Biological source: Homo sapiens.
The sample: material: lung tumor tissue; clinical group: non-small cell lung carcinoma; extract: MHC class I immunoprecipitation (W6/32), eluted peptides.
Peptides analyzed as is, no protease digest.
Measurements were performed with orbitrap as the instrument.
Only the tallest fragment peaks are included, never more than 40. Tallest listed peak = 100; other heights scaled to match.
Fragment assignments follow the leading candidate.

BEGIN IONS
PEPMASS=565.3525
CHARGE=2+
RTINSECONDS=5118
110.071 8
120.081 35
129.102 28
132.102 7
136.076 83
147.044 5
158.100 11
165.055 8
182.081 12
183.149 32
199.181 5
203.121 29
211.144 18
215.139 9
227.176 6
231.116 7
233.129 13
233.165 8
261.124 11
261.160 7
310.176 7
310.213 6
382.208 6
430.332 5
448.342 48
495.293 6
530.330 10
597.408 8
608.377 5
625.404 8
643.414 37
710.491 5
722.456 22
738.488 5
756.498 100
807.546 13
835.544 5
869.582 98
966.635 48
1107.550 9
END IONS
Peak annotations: {"y1 +L": 132.102, "y4 +REI": 530.330, "y5 +L": 643.414, "y6 +L": 756.498, "y7 +L": 869.582, "y8 +P": 966.635, "b2 +YP": 261.124, "y2-H2O": 227.176, "y5-H2O": 625.404, "y6-H2O": 738.488, "a2": 233.129, "int(PL-CO)": 183.149, "int(PL)": 211.144, "int(PLLLRE)": 722.456, "Imm-Y": 136.076}
Possible identities:
1) YPLLLREIL: near certain, 99%
Mods: none | Molecular formula: C55H92N12O13 | Error: -0.2 ppm | Intensity explained: 63% | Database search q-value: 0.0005 | Source protein: Rho guanine nucleotide exchange factor 3 (ARHGEF3, Q9NR81) | Observed mass: 1128.690 Da